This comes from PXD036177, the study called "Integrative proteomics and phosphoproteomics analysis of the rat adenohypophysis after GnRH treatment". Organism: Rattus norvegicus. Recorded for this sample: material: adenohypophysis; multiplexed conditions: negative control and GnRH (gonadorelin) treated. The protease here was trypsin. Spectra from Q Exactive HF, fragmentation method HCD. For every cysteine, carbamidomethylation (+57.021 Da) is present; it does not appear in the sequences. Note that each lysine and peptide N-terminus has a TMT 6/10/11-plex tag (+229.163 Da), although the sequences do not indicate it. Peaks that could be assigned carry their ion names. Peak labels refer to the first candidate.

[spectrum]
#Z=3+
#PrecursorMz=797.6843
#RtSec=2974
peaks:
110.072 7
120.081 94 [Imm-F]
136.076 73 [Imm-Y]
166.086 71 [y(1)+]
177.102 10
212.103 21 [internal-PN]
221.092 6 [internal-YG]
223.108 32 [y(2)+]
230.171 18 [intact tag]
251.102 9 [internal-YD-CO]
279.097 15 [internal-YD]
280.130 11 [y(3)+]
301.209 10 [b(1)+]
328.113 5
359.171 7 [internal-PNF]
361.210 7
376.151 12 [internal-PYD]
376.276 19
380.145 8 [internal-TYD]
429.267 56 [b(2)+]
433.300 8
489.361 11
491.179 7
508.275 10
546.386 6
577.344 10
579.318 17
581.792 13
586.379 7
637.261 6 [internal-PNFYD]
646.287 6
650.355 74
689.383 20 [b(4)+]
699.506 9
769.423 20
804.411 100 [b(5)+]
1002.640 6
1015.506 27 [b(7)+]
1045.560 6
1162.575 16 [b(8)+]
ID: AQPYDPNFYDETYDYGGF
Assignment confidence: very strong
Alternative assignments: n/a
Mods: only the fixed ones
Mass error: +3.9 ppm
Intensity explained: 70%
Bonds covered: 9 of 17
Measured neutral mass: 2390.031 Da
Cleavage: one end was not made by the enzyme
Residues the ladder does not order: P3-Y4, P6-N7, Y9-Y15